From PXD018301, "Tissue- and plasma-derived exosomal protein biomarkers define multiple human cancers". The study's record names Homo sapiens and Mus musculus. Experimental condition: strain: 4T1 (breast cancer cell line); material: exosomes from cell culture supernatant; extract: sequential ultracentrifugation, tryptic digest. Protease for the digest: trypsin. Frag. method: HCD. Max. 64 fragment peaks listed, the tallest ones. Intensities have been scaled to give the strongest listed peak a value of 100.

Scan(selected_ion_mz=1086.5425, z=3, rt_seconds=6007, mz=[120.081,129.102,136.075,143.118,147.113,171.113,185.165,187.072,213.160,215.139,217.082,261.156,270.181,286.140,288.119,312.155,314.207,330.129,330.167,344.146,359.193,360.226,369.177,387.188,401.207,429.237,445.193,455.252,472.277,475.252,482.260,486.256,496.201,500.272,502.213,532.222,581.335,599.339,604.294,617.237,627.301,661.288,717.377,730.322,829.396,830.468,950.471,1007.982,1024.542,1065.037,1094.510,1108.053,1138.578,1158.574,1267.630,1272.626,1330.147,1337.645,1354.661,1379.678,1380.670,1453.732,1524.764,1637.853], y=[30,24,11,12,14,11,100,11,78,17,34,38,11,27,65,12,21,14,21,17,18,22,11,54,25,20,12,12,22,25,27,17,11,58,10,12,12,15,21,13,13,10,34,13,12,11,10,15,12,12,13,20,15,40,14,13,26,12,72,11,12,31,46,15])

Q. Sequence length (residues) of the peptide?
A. 29 residues long.

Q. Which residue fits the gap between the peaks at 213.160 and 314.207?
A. Gap: 101.047 | Match: threonine (T) | Residue mass: 101.048

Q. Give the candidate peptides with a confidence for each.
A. VLTDAVDDITSIDDFLAVSENH[+57.0215]ILEDVNK
Certainty: very likely
Alternatives: none

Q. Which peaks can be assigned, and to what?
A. 120.081 Imm-F, 129.102 y1-H2O+, 143.118 internal AV-CO, 147.113 y1+, 171.113 internal AV, 185.165 a2+, 187.072 internal DA, 213.160 b2+, 215.139 internal LT, 217.082 internal TD, 261.156 y2+, 286.140 internal DAV, 288.119 internal TDA, 312.155 internal LTD-H2O, 314.207 b3+, 330.129 internal VDD, 330.167 internal LTD, 344.146 internal DDI, 359.193 y6++, 360.226 y3+, 387.188 internal TDAV, 429.237 b4+, 445.193 internal DDIT, 472.277 a5+, 475.252 y4+, 482.260 b5-H2O+, 500.272 b5+, 581.335 b6-H2O+, 599.339 b6+, 604.294 y5+, 717.377 y6+, 829.396 b8+, 830.468 y7+, 950.471 y16++, 1007.982 y17++, 1024.542 y8+, 1108.053 y19++, 1138.578 y9+, 1158.574 y20++, 1267.630 y10+, 1272.626 y22++, 1330.147 y23++, 1337.645 y11-NH3+, 1354.661 y11+, 1379.678 y24++, 1453.732 y12+, 1524.764 y13+, 1637.853 y14+

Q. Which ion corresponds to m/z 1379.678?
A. The peak at m/z 1379.678 belongs to y24++, i.e. the last 24 residues (VDDITSIDDFLAVSENHILEDVNK), charge 2+.

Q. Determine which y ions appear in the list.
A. y1, y2, y3, y4, y5, y6, y7, y8, y9, y10, y11, y12, y13, y14, y16, y17, y19, y20, y22, y23 and y24.

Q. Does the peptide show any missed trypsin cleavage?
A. Count: 0.

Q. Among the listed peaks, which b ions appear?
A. b2, b3, b4, b5, b6 and b8.